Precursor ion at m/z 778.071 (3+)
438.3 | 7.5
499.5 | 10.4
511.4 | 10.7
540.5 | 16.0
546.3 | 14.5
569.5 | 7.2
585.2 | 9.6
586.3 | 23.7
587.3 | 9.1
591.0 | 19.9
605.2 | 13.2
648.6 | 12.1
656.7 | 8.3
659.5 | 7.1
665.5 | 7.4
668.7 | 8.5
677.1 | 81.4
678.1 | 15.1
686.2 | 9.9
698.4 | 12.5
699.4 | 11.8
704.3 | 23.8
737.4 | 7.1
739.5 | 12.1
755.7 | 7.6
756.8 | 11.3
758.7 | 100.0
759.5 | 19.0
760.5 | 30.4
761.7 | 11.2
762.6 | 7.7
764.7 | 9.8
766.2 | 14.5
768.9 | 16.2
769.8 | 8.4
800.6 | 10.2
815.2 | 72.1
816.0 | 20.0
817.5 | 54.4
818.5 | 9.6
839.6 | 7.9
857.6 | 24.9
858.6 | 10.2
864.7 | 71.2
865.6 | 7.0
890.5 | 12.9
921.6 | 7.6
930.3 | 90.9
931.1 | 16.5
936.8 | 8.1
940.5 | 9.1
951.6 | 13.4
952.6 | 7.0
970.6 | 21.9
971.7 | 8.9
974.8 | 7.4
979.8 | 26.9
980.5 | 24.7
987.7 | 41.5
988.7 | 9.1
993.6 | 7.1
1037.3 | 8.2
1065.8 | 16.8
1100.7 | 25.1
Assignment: DSGDVMVLYGDTPLIRPQTVR
How sure: 0.99
Molecular formula: C101H166N28O33S
Monoisotopic mass: 2331.1893 Da
Explained intensity: 51%
Backbone bonds with an ion: 9 of 20
Measured neutral mass: 2331.191 Da
Residues the ladder does not order: D1-S2, D4-V5, T12-R21
Annotated peaks: 758.7 y13^2, 930.3 y16^2, 677.1 y12^2, 815.2 y14^2, 864.7 y15^2, 817.5 b8, 979.8 y17^2 or b18^2, 980.5 b9, 704.3 b7, 591.0 y10^2, 1065.8 y19^2, 605.2 b6, 739.5 y6-17, 648.6 y11^2, 818.5 b8 M+1, 1037.3 y18^2

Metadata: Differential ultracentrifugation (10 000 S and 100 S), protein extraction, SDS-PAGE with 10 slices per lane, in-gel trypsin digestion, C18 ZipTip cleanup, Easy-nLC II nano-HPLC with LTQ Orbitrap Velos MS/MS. The sample: run type: fraction series; organism: Methanosaeta and Candidatus Velamenicoccus archaeovorus (enrichment culture); material: cells; medium: methanogenic medium with limonene as carbon source; fraction: gel slice 01. The protease here was trypsin. Instrument = LTQ Orbitrap Velos; fragmentation = CID. Expect fragment mass errors of up to 0.5 m/z.